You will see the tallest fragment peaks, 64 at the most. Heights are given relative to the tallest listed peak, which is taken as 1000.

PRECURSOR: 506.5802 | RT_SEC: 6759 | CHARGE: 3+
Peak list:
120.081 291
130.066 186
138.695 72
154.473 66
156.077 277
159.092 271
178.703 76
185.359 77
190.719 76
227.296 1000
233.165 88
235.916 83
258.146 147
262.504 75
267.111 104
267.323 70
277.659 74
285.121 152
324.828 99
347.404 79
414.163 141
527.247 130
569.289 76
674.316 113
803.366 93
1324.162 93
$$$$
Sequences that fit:
1. SGLLASWEFLEEH (very strong)
Calculated mass: 1516.7198 Da
Precursor mass error: -0.7 ppm
Intensity explained: 43%
Species: Arabidopsis thaliana
Measured neutral mass: 1516.719 Da
Assigned peaks: 156.08 is y(1), 285.12 is y(2), 414.16 is y(3), 527.25 is y(4), 674.32 is y(5), 803.37 is y(6), 258.15 is b(3), 267.11 is y(2)-18, 120.08 is immonium F, 159.09 is immonium W

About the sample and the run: The sample material stems from Arabidopsis thaliana. Conditions of this sample: strain: Col-0; material: seedlings, 7-day-old; extract: streptavidin pull-down of biotinylated proteins, on-bead trypsin digest. Digestion: trypsin. Acquisition: HCD on Orbitrap Exploris 480.